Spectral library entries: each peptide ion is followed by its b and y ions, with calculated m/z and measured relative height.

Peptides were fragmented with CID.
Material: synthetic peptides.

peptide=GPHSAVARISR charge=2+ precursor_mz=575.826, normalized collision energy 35
(175.12,182) (y1)
(262.15,55) (y2)
(275.14,43) (b6^2)
(292.14,185) (b3)
(351.22,39) (y6^2)
(375.24,145) (y3)
(379.17,99) (b4)
(386.74,66) (y7^2)
(430.26,125) (y8^2)
(445.25,116) (b9^2)
(450.21,140) (b5)
(488.77,102) (b10^2)
(498.79,999) (y9^2)
(531.34,247) (y4)
(547.31,178) (y10^2)
(549.28,187) (b6)
(602.37,137) (y5)
(620.32,85) (b7)
(701.44,176) (y6)
(772.48,159) (y7)
(776.42,158) (b8)
(859.51,288) (y8)
(889.50,89) (b9)
(976.53,515) (b10)
(996.57,54) (y9)

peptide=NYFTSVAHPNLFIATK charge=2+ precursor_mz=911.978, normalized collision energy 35
(278.11,12) (b2)
(319.20,37) (y3)
(425.18,78) (b3)
(432.28,40) (y4)
(452.27,31) (y8^2)
(509.24,157) (b9^2)
(526.23,56) (b4)
(556.32,9) (y10^2)
(566.26,18) (b10^2)
(579.35,87) (y5)
(605.85,11) (y11^2)
(613.26,13) (b5)
(622.81,20) (b11^2)
(649.37,142) (y12^2)
(692.43,39) (y6)
(696.34,48) (b12^2)
(699.89,73) (y13^2)
(712.33,39) (b6)
(752.88,8) (b13^2)
(773.42,198) (y14^2)
(783.37,131) (b7)
(788.40,362) (b14^2)
(806.48,42) (y7)
(838.93,37) (b15^2)
(854.96,93) (y15^2)
(903.53,999) (y8)
(920.43,56) (b8)
(1017.48,55) (b9)
(1040.59,856) (y9)
(1111.63,498) (y10)
(1131.52,27) (b10)
(1210.69,80) (y11)
(1244.61,68) (b11)
(1297.73,208) (y12)
(1391.67,70) (b12)
(1398.77,112) (y13)
(1504.76,130) (b13)
(1545.84,26) (y14)
(1575.80,75) (b14)
(1676.84,37) (b15)

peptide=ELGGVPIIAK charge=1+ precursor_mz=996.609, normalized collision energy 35
(331.23,56) (y3)
(357.18,11) (b4)
(444.32,8) (y4)
(456.25,80) (b5)
(541.37,999) (y5)
(553.30,20) (b6)
(640.44,35) (y6)
(666.38,108) (b7)
(697.46,66) (y7)
(754.48,166) (y8)
(779.47,140) (b8)
(850.50,131) (b9)
(867.57,72) (y9)

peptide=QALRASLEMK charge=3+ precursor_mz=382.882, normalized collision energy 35
(139.58,1) (y2^2)
(147.11,91) (y1)
(200.10,19) (b2)
(204.10,9) (y3^2)
(235.15,17) (b4^2)
(260.64,106) (y4^2)
(278.15,999) (y2)
(304.16,25) (y5^2)
(313.19,8) (b3)
(314.18,11) (b6^2)
(339.68,33) (y6^2)
(407.20,113) (y3)
(435.25,127) (b8^2)
(469.29,3) (b4)
(474.27,155) (y8^2)
(500.77,256) (b9^2)
(520.28,246) (y4)
(540.33,3) (b5)
(607.31,50) (y5)
(627.36,2) (b6)
(678.35,32) (y6)
(740.44,2) (b7)
(834.45,2) (y7)
(869.48,3) (b8)